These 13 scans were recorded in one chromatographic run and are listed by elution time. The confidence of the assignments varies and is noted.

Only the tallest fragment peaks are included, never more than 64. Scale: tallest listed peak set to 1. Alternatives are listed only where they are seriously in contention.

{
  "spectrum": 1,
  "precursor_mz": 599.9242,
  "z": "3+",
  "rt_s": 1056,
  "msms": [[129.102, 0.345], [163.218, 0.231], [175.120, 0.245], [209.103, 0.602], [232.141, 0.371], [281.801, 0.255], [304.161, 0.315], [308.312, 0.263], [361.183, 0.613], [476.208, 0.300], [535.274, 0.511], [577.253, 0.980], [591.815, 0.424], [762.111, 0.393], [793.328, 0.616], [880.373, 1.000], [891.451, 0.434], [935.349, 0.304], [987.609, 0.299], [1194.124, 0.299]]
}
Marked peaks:
m/z 175.120: y1
m/z 232.141: y2
m/z 361.183: y3
m/z 476.208: y4
m/z 577.253: y5
m/z 793.328: y7
m/z 880.373: y8
Interpretation: EKC(+57.02)DGVGTASSETDEGR, 0.90
Modified residues: carbamidomethylation on C3; Organism: Toxoplasma gondii

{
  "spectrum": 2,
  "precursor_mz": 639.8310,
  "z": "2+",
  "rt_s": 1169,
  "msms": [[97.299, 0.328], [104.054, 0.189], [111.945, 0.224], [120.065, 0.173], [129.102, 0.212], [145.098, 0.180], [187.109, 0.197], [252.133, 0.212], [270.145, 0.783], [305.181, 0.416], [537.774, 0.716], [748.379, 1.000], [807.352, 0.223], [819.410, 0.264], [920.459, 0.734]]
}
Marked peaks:
m/z 305.181: y3
m/z 748.379: y8
m/z 819.410: y9
m/z 920.459: y10
m/z 187.109: b2
m/z 129.102: y1-H2O
m/z 537.774: y12-H2O++
m/z 270.145: b3-H2O
Interpretation: VSTATAGGETVSAK, 0.90
Modified residues: none; Organism: Toxoplasma gondii

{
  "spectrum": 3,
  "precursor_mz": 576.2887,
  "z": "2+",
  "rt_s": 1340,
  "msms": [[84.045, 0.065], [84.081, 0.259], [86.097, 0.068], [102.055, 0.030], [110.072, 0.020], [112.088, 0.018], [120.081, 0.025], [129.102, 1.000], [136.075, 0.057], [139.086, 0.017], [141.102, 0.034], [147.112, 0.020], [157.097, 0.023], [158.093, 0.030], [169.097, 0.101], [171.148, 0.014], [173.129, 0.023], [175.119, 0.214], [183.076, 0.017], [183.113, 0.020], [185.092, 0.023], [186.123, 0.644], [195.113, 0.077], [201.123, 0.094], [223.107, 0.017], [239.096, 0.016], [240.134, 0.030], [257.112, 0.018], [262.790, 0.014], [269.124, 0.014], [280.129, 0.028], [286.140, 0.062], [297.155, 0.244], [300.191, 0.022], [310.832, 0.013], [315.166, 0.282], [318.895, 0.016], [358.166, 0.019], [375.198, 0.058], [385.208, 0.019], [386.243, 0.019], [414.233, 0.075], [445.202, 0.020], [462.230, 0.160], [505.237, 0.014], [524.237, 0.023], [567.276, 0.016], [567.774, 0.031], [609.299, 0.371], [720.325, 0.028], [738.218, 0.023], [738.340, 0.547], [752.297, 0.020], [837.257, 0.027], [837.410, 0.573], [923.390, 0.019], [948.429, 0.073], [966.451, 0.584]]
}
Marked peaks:
m/z 175.119: y1
m/z 375.198: y3
m/z 462.230: y4
m/z 609.299: y5
m/z 738.340: y6
m/z 837.410: y7
m/z 966.451: y8
m/z 186.123: b2
m/z 315.166: b3
m/z 414.233: b4
m/z 158.093: y1-NH3
m/z 445.202: y4-NH3
m/z 720.325: y6-H2O
m/z 169.097: b2-NH3
m/z 297.155: b3-H2O
m/z 567.276: precursor-H2O++
m/z 567.774: precursor-NH3++
m/z 84.045: immonium E-H2O
m/z 84.081: immonium K-NH3
m/z 102.055: immonium E
m/z 112.088: immonium R-NH3
m/z 120.081: immonium F
Interpretation: GKEVEFSAER, 0.99
Modified residues: none; Organism: Toxoplasma gondii

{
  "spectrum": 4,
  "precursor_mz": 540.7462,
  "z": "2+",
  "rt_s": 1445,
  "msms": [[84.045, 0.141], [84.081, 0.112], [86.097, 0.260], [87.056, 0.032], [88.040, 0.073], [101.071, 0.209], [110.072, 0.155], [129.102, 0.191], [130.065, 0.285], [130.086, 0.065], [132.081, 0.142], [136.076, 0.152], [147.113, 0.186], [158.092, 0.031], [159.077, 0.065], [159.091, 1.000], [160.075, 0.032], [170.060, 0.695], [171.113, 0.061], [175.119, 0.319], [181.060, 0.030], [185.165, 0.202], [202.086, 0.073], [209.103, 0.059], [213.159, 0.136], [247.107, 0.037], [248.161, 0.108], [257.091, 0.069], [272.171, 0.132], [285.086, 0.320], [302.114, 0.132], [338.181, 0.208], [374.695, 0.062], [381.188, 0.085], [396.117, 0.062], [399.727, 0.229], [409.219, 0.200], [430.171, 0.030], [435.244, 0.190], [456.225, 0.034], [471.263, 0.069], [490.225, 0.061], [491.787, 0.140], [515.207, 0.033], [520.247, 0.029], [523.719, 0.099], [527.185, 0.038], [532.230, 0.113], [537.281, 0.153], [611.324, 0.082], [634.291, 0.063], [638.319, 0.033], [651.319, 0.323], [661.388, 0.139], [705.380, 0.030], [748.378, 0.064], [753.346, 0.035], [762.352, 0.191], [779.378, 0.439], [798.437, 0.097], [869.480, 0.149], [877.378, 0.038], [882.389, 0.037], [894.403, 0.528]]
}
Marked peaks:
m/z 175.119: y1
m/z 338.181: y2
m/z 409.219: y3
m/z 537.281: y4
m/z 651.319: y5
m/z 779.378: y6
m/z 894.403: y7
m/z 302.114: b2
m/z 430.171: b3
m/z 158.092: y1-NH3
m/z 520.247: y4-NH3
m/z 634.291: y5-NH3
m/z 762.352: y6-NH3
m/z 877.378: y7-NH3
m/z 527.185: b4-NH3
m/z 532.230: precursor-NH3++
m/z 84.045: immonium Q-NH3
m/z 87.056: immonium N
m/z 88.040: immonium D
m/z 101.071: immonium Q
m/z 136.076: immonium Y
m/z 159.091: immonium W
Interpretation: WDQNQAYR, 0.99
Modified residues: none; Organism: Toxoplasma gondii

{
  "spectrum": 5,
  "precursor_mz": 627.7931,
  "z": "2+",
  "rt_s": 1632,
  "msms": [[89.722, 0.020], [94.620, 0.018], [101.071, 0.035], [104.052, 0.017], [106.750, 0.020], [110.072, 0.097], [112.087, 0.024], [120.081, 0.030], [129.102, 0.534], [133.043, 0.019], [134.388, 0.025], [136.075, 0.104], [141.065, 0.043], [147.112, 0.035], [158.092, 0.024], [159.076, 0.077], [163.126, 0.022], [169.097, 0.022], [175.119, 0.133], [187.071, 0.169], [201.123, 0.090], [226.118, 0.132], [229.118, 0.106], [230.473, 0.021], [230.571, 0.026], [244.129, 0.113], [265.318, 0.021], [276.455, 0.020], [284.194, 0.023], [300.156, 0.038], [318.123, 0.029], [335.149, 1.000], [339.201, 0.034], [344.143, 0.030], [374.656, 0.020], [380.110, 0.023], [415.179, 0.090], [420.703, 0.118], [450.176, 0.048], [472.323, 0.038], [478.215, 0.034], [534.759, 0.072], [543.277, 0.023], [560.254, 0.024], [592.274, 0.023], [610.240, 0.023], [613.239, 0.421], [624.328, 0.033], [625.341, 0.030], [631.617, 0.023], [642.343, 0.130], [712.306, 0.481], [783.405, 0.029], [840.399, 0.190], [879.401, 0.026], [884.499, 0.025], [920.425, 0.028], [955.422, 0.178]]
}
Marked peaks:
m/z 175.119: y1
m/z 335.149: y2
m/z 450.176: y3
m/z 613.239: y4
m/z 712.306: y5
m/z 840.399: y6
m/z 420.703: y6++
m/z 955.422: y7
m/z 478.215: y7++
m/z 534.759: y8++
m/z 592.274: y9++
m/z 187.071: b2
m/z 300.156: b3
m/z 415.179: b4
m/z 543.277: b5
m/z 642.343: b6
m/z 920.425: b8
m/z 158.092: y1-NH3
m/z 318.123: y2-NH3
m/z 624.328: b6-H2O
m/z 159.076: a2
m/z 201.123: internal-DL-CO
m/z 229.118: internal-DL
m/z 244.129: internal-DK
m/z 344.143: internal-DLD
m/z 112.087: immonium R-NH3
m/z 133.043: immonium C(cam)
m/z 136.075: immonium Y
Interpretation: ADLDKVYDC(+57.02)R, 0.99
Modified residues: carbamidomethylation on C9; Organism: Toxoplasma gondii

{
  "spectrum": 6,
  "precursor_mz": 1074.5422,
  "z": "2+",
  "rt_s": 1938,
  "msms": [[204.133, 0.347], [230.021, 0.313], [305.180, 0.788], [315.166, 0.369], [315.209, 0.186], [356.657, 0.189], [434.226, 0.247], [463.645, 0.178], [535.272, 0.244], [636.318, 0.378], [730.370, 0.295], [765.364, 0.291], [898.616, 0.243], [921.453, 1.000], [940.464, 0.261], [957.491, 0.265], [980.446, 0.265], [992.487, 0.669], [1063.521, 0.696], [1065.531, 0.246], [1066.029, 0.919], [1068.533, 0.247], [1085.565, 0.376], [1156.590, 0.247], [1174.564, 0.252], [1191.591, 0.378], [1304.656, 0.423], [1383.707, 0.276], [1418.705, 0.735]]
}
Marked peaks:
m/z 204.133: y2
m/z 305.180: y3
m/z 434.226: y4
m/z 535.272: y5
m/z 636.318: y6
m/z 765.364: y7
m/z 921.453: y9
m/z 992.487: y10
m/z 1063.521: y11
m/z 1191.591: y12
m/z 1304.656: y13
m/z 1418.705: y14
m/z 315.166: b3
m/z 730.370: b7
m/z 957.491: b9
m/z 1085.565: b10
m/z 1156.590: b11
m/z 1383.707: b14
m/z 1174.564: y12-NH3
m/z 940.464: b9-NH3
m/z 1068.533: b10-NH3
m/z 1065.531: precursor-H2O++
m/z 1066.029: precursor-NH3++
Interpretation: KADTSNLNLQAAGVETTETGK, 0.99
Modified residues: none; Organism: Toxoplasma gondii

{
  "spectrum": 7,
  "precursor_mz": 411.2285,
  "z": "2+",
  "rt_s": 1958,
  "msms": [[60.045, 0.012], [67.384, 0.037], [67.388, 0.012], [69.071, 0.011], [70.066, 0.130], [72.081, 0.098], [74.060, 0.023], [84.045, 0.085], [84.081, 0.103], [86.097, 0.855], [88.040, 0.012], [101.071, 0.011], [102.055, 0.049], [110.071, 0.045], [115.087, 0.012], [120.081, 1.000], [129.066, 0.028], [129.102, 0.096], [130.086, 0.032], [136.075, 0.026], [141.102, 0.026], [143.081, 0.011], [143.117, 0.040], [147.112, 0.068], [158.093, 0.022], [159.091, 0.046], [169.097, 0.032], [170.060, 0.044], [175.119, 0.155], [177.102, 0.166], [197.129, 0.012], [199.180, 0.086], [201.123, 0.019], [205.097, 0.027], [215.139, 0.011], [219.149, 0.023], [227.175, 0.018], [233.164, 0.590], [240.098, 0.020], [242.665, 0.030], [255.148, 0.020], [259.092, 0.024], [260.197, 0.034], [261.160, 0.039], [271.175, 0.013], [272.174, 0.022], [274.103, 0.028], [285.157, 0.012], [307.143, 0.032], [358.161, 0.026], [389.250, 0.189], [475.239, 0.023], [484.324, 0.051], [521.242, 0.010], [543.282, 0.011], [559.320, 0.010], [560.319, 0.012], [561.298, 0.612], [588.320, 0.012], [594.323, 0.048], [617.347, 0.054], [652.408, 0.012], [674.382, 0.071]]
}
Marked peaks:
m/z 147.112: y1
m/z 674.382: y6
m/z 261.160: b2
m/z 389.250: b3
m/z 561.298: b5
m/z 129.102: y1-H2O
m/z 130.086: y1-NH3
m/z 543.282: b5-H2O
m/z 233.164: a2
m/z 84.081: immonium K-NH3
m/z 86.097: immonium L/I
m/z 88.040: immonium D
m/z 120.081: immonium F
Interpretation: FLKDGNK, 0.60; else FIGDTLR, 0.10; else something unlisted, 0.30

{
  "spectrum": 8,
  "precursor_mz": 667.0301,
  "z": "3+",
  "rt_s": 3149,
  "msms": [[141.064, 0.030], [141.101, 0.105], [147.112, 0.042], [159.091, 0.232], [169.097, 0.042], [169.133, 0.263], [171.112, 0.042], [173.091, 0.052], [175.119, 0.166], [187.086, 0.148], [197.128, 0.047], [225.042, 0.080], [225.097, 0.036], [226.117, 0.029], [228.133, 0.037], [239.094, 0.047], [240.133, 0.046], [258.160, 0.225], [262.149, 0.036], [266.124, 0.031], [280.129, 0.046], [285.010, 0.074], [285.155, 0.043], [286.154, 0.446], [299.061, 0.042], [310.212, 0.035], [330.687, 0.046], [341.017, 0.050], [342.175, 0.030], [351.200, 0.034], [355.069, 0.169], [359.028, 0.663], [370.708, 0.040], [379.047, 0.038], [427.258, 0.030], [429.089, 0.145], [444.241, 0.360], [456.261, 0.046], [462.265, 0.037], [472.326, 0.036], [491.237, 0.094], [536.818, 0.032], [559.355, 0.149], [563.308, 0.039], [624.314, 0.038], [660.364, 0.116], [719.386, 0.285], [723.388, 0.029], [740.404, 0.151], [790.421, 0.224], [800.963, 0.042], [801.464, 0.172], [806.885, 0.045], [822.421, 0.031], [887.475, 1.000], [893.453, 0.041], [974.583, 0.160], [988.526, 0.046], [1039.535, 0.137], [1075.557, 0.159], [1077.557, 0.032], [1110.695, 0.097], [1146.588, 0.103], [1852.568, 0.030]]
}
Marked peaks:
m/z 175.119: y1
m/z 472.326: y4
m/z 559.355: y5
m/z 719.386: y6
m/z 790.421: y7
m/z 887.475: y8
m/z 444.241: y8++
m/z 988.526: y9
m/z 1075.557: y10
m/z 1146.588: y11
m/z 286.154: b2
m/z 456.261: b4
m/z 740.404: b7
m/z 723.388: b7-NH3
m/z 258.160: a2
m/z 141.101: internal-PA-CO
m/z 169.097: internal-PA
m/z 171.112: internal-IG
m/z 228.133: internal-LN
m/z 285.155: internal-GLN
m/z 342.175: internal-GLNG
m/z 159.091: immonium W
Interpretation: VWIGLNGLASTPAC(+57.02)SAIIR, 0.99
Modified residues: carbamidomethylation on C14; Organism: Toxoplasma gondii

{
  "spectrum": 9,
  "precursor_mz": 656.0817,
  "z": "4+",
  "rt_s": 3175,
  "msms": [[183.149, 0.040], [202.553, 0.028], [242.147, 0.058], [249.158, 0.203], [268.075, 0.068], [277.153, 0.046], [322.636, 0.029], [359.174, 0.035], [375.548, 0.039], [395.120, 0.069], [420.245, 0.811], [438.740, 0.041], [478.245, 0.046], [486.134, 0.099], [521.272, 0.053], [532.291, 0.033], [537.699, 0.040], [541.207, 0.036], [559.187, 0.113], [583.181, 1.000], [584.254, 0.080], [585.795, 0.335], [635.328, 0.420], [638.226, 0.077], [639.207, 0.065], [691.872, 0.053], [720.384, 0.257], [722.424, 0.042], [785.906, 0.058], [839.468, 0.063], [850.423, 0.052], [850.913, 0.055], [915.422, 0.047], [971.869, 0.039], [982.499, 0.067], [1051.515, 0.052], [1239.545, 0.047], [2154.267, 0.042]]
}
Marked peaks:
m/z 420.245: y7++
m/z 521.272: y9++
m/z 585.795: y10++
m/z 635.328: y11++
m/z 691.872: y12++
m/z 720.384: y13++
m/z 785.906: y14++
m/z 850.423: y15++
m/z 277.153: b2
m/z 1051.515: b8
m/z 249.158: a2
m/z 242.147: internal-LQ
Interpretation: YILQQFEEMGLVESDPEKPGRR, 0.90
Modified residues: none; Organism: Toxoplasma gondii

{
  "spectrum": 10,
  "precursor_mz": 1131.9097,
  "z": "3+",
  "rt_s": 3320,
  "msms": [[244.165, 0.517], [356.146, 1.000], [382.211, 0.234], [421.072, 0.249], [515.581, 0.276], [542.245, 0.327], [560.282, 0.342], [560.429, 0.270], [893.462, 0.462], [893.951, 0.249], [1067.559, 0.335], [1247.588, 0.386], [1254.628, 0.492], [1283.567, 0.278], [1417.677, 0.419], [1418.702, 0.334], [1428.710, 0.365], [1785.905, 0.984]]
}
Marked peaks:
m/z 1254.628: y13
m/z 1428.710: y15
m/z 1785.905: y18
m/z 893.462: y18++
m/z 1067.559: b10
m/z 356.146: internal-PEE
Interpretation: TPNLSEAQLLSPEEVPLFSSPSSLGSLSANGHK, 0.60; else something unlisted, 0.40

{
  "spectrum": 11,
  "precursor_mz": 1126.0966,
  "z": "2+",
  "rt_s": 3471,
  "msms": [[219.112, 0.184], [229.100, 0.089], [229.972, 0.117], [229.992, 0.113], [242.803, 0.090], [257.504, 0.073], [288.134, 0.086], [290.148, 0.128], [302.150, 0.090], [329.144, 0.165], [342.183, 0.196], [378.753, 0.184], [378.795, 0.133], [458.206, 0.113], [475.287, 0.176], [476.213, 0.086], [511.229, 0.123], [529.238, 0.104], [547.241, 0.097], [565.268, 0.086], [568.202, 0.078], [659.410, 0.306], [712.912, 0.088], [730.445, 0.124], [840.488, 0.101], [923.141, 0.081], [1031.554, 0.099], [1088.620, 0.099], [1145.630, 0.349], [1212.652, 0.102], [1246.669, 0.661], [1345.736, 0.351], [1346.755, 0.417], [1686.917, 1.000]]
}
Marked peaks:
m/z 475.287: y4
m/z 659.410: y6
m/z 730.445: y7
m/z 1088.620: y11
m/z 1145.630: y12
m/z 1246.669: y13
m/z 1345.736: y14
m/z 1686.917: y17
m/z 219.112: b2
m/z 565.268: b6
m/z 288.134: b3-H2O
m/z 476.213: b5-H2O
m/z 547.241: b6-H2O
m/z 229.100: internal-PM
m/z 302.150: internal-GML
m/z 342.183: internal-PMI
Interpretation: FASSTAPMIVTGGGMLAAINTLK, 0.90
Modified residues: none

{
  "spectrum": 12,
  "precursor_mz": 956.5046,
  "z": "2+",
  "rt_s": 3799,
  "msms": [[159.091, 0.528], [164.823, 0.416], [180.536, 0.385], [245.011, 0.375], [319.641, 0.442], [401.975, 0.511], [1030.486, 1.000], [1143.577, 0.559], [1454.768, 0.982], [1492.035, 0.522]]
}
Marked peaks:
m/z 1030.486: y9
m/z 1143.577: y10
m/z 1454.768: y13
m/z 159.091: immonium W
Interpretation: LGWTPTLLGYSMQGLFK, 0.60; else something unlisted, 0.40

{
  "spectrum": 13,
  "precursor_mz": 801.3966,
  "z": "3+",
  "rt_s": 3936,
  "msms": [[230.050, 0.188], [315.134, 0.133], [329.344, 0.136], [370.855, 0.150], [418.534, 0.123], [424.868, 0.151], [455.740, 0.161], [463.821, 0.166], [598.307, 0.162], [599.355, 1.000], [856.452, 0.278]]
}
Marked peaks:
m/z 599.355: y5
m/z 856.452: y8
m/z 598.307: b5
Interpretation: INPLC(+57.02)LDEFAEMLAADPDLVR, 0.60; else something unlisted, 0.40

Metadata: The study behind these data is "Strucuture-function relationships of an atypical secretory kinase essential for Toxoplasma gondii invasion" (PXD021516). The sample derives from Toxoplasma gondii GT1. Toxoplasma gondii tachyzoites with the rhoptry kinase RON13 knocked down were compared with parental parasites. RON4 was immunoprecipitated and analysed by mass spectrometry to study the RON complex. The study aims to show how RON13 affects phosphorylation and invasion. The protease here was trypsin. Spectrometer: Q Exactive Plus.